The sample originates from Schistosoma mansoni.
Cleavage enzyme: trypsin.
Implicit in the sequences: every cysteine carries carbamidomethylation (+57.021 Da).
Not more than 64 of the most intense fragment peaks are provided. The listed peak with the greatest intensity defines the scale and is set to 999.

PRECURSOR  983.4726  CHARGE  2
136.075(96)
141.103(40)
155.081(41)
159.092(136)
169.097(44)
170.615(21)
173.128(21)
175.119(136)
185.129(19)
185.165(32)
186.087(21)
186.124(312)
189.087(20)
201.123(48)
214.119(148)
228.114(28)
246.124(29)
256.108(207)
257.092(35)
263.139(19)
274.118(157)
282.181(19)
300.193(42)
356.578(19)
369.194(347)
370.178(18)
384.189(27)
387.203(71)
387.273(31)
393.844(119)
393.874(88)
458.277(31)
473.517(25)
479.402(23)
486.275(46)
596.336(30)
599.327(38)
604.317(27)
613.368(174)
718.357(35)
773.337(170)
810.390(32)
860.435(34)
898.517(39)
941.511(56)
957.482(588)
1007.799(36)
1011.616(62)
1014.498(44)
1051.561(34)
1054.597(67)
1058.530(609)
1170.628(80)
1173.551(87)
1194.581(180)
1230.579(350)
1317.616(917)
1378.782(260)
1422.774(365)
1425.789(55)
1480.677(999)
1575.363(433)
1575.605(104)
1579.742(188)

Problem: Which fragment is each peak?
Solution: y1 +R 175.119, y3 +LV 387.273, y5 +PE 613.368, y7 +SC 860.435, y8 +P 957.482, y9 +T 1058.530, y10 +D 1173.551, y11 +G 1230.579, y12 +S 1317.616, y13 +Y 1480.677, y14 +V 1579.742, b2 +WS 274.118, b3 +I 387.203, b4 +V 486.275, y5-NH3 596.336, b2-H2O 256.108, b3-H2O 369.194, b6-H2O 718.357, a2 246.124, a4 458.277, SI-CO internal 173.128, SI internal 201.123, VY internal 263.139, SIV-H2O internal 282.181, SIV internal 300.193, Imm-Y 136.075, Imm-W 159.092

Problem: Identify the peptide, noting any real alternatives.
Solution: WSIVYSGDTPSCPELVR
P(correct): 99%
Also possible: none

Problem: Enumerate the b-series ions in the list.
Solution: b2, b3 and b4.

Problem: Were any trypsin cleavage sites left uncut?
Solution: Zero.